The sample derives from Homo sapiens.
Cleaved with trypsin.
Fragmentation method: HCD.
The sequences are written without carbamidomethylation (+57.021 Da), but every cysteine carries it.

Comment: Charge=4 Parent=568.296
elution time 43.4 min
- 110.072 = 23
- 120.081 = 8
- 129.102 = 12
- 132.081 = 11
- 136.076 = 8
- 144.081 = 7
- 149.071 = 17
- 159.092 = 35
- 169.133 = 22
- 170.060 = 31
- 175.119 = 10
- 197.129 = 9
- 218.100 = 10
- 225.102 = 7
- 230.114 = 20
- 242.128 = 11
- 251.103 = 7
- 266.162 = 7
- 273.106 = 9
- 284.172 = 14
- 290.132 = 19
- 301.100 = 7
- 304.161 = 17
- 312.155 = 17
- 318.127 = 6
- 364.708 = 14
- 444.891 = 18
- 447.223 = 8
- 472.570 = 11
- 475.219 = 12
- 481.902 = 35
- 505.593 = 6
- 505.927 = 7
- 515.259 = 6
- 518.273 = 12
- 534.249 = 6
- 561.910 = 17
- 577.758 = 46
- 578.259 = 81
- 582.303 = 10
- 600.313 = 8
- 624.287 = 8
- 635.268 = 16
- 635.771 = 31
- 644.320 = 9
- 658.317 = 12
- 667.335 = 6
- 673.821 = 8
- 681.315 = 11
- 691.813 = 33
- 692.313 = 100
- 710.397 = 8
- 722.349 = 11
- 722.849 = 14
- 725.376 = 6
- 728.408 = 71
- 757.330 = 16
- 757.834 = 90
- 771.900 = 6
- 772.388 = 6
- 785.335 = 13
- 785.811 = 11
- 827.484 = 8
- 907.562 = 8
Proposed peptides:
#1 PVDYPKDYLSHQVPISFHK (confidence 90%)
Measured neutral mass: 2269.155 Da; Order not fixed by the main ion series: P1-V2, P5-H11, P14-I15, S16-F17, H18-K19
Ion assignments: 284.172 [y2], 518.273 [y4], 728.408 [y6], 364.708 [y6++], 827.484 [y7], 197.129 [b2], 312.155 [b3], 475.219 [b4], 658.317 [b11++], 722.349 [b12++], 481.902 [b12+++], 129.102 [y1-H2O], 266.162 [y2-H2O], 710.397 [y6-H2O], 169.133 [a2], 447.223 [a4], 582.303 [int(PISFH)], 110.072 [immonium H], 120.081 [immonium F], 136.076 [immonium Y], 722.849 [b12++ isotope]